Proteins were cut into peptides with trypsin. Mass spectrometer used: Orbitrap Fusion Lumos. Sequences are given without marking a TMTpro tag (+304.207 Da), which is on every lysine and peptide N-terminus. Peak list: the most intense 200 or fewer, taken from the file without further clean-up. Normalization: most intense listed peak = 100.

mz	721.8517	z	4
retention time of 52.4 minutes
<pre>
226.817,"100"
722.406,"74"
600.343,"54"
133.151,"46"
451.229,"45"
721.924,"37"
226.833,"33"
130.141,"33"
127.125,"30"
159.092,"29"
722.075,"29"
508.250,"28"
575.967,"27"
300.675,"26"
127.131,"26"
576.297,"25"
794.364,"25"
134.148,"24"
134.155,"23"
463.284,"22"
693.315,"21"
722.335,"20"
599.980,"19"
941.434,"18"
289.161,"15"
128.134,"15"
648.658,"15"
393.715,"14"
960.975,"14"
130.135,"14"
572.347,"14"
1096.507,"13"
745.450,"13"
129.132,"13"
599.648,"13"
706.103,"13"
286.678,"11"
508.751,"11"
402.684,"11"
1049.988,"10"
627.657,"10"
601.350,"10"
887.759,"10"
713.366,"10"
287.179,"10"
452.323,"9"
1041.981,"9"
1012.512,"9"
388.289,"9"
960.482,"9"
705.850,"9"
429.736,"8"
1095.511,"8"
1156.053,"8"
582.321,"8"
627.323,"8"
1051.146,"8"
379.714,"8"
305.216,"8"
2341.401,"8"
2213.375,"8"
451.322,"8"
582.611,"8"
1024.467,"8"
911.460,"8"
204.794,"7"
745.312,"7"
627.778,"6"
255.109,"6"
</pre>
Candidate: TGHWDNYKDAM[Oxidation]FTTSSENR [secure]
PTMs: oxidation on M11
Chemical formula: C112[13C]14H188N30[15N]4O41S
Theoretical neutral mass: 2883.3743 Da
Measured neutral mass: 2883.378 Da
Interpreted peaks:
289.16: y2 +NR
693.32: y6
794.36: y7 +T
941.43: y8 +F
1049.99: y15^2
463.28: b2 +TG
600.34: b3 +H
300.68: b3^2
393.72: b4^2 +W
451.23: b5^2 +D
508.25: b6^2 +N
575.97: b9^3 +YKD
599.65: b10^3 +A
648.66: b11^3 +M[Oxidation]
1024.47: y9-CH4SO
1095.51: y10-CH4SO
572.35: a3
705.85: p-CH4SO^4
159.09: immonium W
305.22: tag ion
127.13: reporter ion
127.13: reporter ion
128.13: reporter ion
129.13: reporter ion
130.14: reporter ion
130.14: reporter ion
133.15: reporter ion
134.15: reporter ion
134.16: reporter ion
508.75: b6^2 M+1
576.30: b9^3 M+1
599.98: b10^3 M+1
601.35: b3 M+1
706.10: p-CH4SO^4 M+1